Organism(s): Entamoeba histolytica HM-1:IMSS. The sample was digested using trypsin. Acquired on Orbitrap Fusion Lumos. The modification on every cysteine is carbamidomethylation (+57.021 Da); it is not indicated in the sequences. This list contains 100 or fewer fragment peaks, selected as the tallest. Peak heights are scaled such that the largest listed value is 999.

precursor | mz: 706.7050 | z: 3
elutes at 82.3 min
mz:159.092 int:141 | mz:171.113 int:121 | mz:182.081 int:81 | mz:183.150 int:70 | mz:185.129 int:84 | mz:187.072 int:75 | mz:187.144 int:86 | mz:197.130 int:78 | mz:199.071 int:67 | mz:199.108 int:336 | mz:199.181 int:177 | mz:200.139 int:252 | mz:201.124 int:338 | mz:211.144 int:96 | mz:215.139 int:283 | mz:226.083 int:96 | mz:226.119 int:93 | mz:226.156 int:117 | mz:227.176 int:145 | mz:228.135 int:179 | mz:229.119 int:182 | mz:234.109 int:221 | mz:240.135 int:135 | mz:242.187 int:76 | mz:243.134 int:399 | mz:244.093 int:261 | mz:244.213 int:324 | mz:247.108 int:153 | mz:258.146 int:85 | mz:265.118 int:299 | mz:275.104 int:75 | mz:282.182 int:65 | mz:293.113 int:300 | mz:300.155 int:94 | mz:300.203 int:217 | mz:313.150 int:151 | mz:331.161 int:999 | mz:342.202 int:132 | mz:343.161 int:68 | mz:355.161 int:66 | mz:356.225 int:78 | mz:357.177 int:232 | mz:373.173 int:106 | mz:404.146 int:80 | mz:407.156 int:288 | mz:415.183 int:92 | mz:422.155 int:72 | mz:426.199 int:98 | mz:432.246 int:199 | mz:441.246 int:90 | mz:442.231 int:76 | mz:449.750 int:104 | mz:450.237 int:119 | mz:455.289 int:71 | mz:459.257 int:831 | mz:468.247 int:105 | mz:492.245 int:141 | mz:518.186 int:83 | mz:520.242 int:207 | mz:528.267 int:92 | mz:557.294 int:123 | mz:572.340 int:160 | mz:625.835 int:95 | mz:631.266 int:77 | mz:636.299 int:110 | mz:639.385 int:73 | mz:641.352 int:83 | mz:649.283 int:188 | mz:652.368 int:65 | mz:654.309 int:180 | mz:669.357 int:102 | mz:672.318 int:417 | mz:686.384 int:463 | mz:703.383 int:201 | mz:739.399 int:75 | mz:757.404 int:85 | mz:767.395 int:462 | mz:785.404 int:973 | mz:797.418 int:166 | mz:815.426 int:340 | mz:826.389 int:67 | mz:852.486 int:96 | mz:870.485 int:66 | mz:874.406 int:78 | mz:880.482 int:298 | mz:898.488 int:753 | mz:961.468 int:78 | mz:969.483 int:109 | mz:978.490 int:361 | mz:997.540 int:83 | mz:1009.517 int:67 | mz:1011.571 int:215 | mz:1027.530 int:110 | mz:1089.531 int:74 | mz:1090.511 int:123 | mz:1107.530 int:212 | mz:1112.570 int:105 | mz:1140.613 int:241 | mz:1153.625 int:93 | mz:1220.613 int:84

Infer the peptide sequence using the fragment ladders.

For the precursor at m/z 706.7050 in charge state 3+, the neutral mass is 2117.093 Da.

y ions, from the C-terminus, starting at water plus a proton (19.018):
y2 234.109: +215.091 = a gap (could be N + T, or Q + S, in either order)
y3 331.161: +97.052 = P
y4 459.257: +128.096 = K
y5 572.340: +113.083 = L/I
y6 686.384: +114.044 = N
y7 815.426: +129.042 = E
y8 978.490: +163.064 = Y
y9 1107.530: +129.040 = E
y10 1220.613: +113.083 = L/I
MH+ minus the last y ion: 897.49 = a stretch of undetermined residues

From a start of one proton (1.007), the b ions read from the N-terminal end:
b2 258.146: +257.139 = a gap (could be E + K, or R + T, in either order)
b3 373.173: +115.027 = D
b5 557.294: +184.121 = a gap (could be A + L/I, in either order)
b6 672.318: +115.024 = D
b7 785.404: +113.086 = L/I
b8 898.488: +113.084 = L/I
b9 1011.571: +113.083 = L/I
b10 1140.613: +129.042 = E

Partial sequence: (257.139 Da)D(184.121 Da)DLLLEYENLKP(215.091 Da). Mass does not tell L from I, so L stands for either.

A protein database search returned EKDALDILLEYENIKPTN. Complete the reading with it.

257.139 Da is EK, whose residues add up to 257.138.
184.121 Da is AL, whose residues add up to 184.121.
215.091 Da is TN, whose residues add up to 215.091.
Its calculated mass is 2117.089 Da, and the precursor gives 2117.093.

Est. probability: 99%
Matched peaks:
int PT-CO: 171.113
int AL: 185.129
int DA: 187.072
int PT: 199.108
int IL-CO: 199.181
int NI-CO: 200.139
int LD-CO: 201.124
int LE-CO: 215.139
int EN-H2O: 226.083
int KP: 226.156
int IL: 227.176
int NI: 228.135
int LD: 229.119
y2: 234.109
b2-H2O: 240.135
int IK: 242.187
int LE: 243.134
int EN: 244.093
b2: 258.146
int EY-CO: 265.118
int EY-H2O: 275.104
int EY: 293.113
int DAL: 300.155
y3-H2O: 313.150
y3: 331.161
int LDI: 342.202
b3-H2O: 355.161
int ENI: 357.177
b3: 373.173
int EYE-H2O: 404.146
int YEN: 407.156
int DALD: 415.183
int EYE: 422.155
b4-H2O: 426.199
y4-H2O: 441.246
y4-NH3: 442.231
b8(2+): 449.750
int LDIL: 455.289
y4: 459.257
int YENI: 520.242
b5: 557.294
y5: 572.340
b6-H2O: 654.309
y6-NH3: 669.357
b6: 672.318
y6: 686.384
a7: 757.404
b7-H2O: 767.395
b7: 785.404
y7-H2O: 797.418
y7: 815.426
b8-H2O: 880.482
b8: 898.488
y8-NH3: 961.468
y8: 978.490
b9: 1011.571
y9-H2O: 1089.531
y9-NH3: 1090.511
y9: 1107.530
b10: 1140.613
y10: 1220.613